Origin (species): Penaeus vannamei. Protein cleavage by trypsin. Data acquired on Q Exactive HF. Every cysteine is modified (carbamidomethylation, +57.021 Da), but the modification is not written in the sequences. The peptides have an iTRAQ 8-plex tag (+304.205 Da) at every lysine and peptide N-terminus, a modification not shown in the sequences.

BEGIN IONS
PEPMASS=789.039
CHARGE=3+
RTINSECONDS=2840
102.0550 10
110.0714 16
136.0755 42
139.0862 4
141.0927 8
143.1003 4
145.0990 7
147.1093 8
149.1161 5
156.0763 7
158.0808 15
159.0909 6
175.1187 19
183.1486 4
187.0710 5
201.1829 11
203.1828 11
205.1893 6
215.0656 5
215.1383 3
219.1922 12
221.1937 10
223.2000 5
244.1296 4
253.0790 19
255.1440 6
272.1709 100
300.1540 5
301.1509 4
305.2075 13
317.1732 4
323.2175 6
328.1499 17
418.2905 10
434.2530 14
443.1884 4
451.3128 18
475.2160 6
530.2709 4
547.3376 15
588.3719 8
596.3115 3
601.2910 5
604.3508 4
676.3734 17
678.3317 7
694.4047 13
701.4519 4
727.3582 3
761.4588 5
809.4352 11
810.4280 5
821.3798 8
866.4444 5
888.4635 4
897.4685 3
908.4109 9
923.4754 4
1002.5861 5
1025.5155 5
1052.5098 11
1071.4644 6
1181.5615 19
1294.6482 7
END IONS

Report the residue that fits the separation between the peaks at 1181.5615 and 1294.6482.
The spacing comes out at 113.0867. That corresponds to leucine or isoleucine (L/I), residue mass 113.0841.

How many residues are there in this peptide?
The peptide has 18 residues.

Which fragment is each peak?
175.12 y1 | 272.17 y2 | 601.29 y5 | 301.15 y5^2 | 821.38 y7 | 908.41 y8 | 1071.46 y9 | 434.25 b1 | 547.34 b2 | 694.40 b3 | 809.44 b4 | 866.44 b5 | 923.48 b6 | 1052.51 b7 | 1181.56 b8 | 1294.65 b9 | 255.14 y2-NH3 | 187.07 GE internal | 102.06 imm E | 136.08 imm Y

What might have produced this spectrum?
ELFN(deam)GGEEIYSGYVDDPR (near certain)

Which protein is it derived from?
Putative ADP-ribose pyrophosphatase, mitochondrial (C7M84_015852, A0A423U9J0), residues 197 to 214.